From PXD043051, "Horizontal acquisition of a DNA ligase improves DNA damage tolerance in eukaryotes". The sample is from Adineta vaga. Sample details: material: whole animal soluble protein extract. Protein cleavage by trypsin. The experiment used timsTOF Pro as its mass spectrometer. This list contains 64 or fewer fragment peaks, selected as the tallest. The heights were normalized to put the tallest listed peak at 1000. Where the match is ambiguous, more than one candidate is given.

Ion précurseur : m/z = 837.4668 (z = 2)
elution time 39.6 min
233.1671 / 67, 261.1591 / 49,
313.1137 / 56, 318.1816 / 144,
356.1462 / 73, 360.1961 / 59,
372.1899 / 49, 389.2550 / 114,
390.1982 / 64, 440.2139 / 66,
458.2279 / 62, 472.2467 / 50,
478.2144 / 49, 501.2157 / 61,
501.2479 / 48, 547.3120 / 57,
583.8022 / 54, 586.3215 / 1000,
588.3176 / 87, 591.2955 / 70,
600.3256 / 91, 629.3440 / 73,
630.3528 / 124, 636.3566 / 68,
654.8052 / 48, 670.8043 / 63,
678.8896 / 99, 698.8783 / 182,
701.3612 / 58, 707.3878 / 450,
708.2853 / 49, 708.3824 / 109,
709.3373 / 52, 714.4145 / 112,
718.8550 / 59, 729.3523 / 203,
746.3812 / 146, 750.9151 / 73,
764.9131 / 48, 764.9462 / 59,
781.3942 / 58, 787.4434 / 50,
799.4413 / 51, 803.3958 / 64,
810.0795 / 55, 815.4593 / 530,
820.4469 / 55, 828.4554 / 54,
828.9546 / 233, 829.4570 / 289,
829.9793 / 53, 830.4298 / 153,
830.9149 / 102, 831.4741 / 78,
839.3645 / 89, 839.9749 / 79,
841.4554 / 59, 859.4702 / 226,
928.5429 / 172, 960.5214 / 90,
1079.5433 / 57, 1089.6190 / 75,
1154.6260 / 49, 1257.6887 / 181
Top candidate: FLGVSNQITKPVNEK
Confidence: 99%
Competing matches: n/a
Modified residues: none
Molecular formula: C75H124N20O23
Theoretical neutral mass: 1672.9148 Da
Bond coverage: 8 of 14
Precursor neutral mass: 1672.919 Da
Stretches of unproven order: F1-L2, S5-Q7, P11-V12, N13-K15
Fragment annotation: 233.1671 (a2) | 261.1591 (b2) | 318.1816 (b3) | 372.1899 (y3-H2O) | 390.1982 (y3) | 440.2139 (int(PVNE)) | 472.2467 (y4-NH3) | 586.3215 (y5) | 600.3256 (b6-H2O) | 629.3440 (y11^2+) | 678.8896 (y12^2+) | 698.8783 (y13-NH3^2+) | 707.3878 (y13^2+) | 714.4145 (y6) | 729.3523 (b7-NH3) | 746.3812 (b7) | 815.4593 (y7) | 828.4554 (parent-H2O^2+) | 828.9546 (parent-NH3^2+) | 829.4570 (parent-NH3^2+ 13C) | 831.4741 (a8) | 841.4554 (b8-H2O) | 859.4702 (b8) | 928.5429 (y8) | 960.5214 (b9) | 1257.6887 (y11)